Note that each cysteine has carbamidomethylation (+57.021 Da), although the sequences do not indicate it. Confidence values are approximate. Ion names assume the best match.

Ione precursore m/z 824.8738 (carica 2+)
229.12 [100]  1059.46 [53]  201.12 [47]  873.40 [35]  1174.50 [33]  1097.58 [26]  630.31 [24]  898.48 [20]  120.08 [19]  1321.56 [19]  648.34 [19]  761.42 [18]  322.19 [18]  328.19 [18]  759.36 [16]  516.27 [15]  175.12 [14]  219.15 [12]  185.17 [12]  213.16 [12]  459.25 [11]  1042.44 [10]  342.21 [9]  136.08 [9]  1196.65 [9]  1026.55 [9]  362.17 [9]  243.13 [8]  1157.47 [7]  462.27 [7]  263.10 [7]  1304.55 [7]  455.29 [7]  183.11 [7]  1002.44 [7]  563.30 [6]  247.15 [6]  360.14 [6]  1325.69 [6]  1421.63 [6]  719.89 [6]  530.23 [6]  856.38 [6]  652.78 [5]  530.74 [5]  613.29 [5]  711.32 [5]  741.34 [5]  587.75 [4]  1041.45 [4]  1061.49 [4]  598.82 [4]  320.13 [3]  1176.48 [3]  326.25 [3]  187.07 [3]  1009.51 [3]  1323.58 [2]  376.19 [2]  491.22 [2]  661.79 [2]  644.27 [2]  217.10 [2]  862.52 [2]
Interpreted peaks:
175.12	y1 +R
322.19	y2 +F
459.25	y3 +H
516.27	y4 +G
630.31	y5 +N
759.36	y6 +E
873.40	y7 +N
1002.44	y8 +E
1059.46	y9 +G
530.23	y9^2+
1174.50	y10 +D
587.75	y10^2+
1321.56	y11 +F
229.12	b2 +VE
328.19	b3 +V
613.29	y5-17
741.34	y6-18
856.38	y7-17
1041.45	y9-18
1042.44	y9-17
1157.47	y10-17
652.78	y11-17^2+
201.12	a2
187.07	int. GE
219.15	int. VF-28
247.15	int. VF
263.10	int. FD
320.13	int. FDG
362.17	int. VFD
376.19	int. EVF
491.22	int. EVFD
120.08	imm F
ID: VEVFDGENENGHFR
Est. probability: 0.99
Alternative assignments: none close
Elemental formula: C71H101N21O25 | Monoisotopic mass: 1647.7277 Da | Explained intensity: 68% | Source protein: Neuropilin-1 (NRP1, O14786) | Protein positions: 87-100 | Species: Homo sapiens | Order taken from the database: V1-E2

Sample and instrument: The sample was prepared from Homo sapiens. The fragments were produced by HCD.